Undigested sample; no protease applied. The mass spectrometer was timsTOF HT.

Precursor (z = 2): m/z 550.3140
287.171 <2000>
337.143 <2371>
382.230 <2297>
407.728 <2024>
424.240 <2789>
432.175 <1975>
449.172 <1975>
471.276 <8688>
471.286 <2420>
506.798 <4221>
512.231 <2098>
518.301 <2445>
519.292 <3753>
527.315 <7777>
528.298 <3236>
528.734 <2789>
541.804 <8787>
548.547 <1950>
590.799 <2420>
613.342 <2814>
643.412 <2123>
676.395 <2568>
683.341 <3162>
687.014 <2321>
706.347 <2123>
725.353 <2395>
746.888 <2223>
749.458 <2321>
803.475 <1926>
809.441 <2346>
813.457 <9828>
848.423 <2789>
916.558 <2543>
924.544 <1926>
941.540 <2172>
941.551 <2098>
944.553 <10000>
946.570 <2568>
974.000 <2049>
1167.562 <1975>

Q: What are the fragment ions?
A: y5 (613.342), y7 +SI (813.457), y8 +K (941.551), y8++ (471.276), y9++ +A (506.798), b3 +SAK (287.171), b9 (944.553), b8-NH3++ (407.728), a9 (916.558), p-NH3++ (541.804)

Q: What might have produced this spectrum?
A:
- SAKSIRSTLH (confidence 0.99)

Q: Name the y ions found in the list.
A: y5, y7, y8 and y9.

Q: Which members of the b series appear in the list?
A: b3 and b9.

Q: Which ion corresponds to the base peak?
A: m/z 944.553 represents b9, namely the first 9 residues (SAKSIRSTL), charge 1+.